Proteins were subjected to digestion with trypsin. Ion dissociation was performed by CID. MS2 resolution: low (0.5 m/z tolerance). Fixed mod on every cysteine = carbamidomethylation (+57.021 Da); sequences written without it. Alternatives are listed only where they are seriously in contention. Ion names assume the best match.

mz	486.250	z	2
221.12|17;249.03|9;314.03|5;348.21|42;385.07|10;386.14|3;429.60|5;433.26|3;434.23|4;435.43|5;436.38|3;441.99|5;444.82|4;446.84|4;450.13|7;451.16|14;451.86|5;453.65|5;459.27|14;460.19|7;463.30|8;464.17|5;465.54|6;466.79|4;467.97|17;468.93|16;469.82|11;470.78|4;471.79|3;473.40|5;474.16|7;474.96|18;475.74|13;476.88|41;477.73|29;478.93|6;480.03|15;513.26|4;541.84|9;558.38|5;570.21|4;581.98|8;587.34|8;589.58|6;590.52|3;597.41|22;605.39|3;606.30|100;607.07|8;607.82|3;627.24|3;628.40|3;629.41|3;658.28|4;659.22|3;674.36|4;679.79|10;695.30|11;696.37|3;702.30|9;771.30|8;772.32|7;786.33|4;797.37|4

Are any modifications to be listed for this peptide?
Yes, modified as follows: acetylation on the N-terminus.

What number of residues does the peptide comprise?
10 residues in total.

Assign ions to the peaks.
314.03 -> b3, 385.07 -> b4, 386.14 -> b4 13C, 459.27 -> y5, 476.88 -> precursor-18(2+), 513.26 -> b5, 587.34 -> y6, 627.24 -> b7, 658.28 -> y7, 797.37 -> b9

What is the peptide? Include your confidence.
#1 [Acetyl]-AEAAQGGGLR, 98%

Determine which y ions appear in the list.
y5, y6 and y7.

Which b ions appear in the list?
b3, b4, b5, b7 and b9.

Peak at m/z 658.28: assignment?
The peak at m/z 658.28 is assigned to y7, which represents the last 7 residues (AQGGGLR), charge 1+.

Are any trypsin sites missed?
No missed cleavages.